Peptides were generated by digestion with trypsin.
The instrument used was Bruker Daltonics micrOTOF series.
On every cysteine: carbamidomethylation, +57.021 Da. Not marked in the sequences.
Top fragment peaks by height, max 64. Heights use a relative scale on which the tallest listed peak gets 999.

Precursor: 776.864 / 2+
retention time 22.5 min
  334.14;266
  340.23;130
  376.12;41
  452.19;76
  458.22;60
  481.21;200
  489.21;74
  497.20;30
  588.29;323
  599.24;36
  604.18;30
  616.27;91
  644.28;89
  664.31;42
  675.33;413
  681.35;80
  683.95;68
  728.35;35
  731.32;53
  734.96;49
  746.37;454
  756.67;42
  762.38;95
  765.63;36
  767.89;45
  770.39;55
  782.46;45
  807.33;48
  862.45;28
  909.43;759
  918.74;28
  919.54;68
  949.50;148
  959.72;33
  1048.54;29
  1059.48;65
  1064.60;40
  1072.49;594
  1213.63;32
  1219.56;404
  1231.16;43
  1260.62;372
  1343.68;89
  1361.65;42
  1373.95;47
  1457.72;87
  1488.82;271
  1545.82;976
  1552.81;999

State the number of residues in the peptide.
13 residues long.

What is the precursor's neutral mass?
The neutral mass is 1551.713 Da, from (m/z − 1.00728) × 2.

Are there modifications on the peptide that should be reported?
No modifications to list.

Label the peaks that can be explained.
b3 = 334.14 | b4 = 481.21 | y5 = 588.29 | a5 = 616.27 | b5 = 644.28 | y6 = 675.33 | y7-H2O = 728.35 | y7 = 746.37 | b6 = 807.33 | y8 = 909.43 | y9 = 1072.49 | y10 = 1219.56

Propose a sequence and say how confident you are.
DAFFYYASPQESK, 90%

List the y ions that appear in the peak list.
y5, y6, y7, y8, y9 and y10.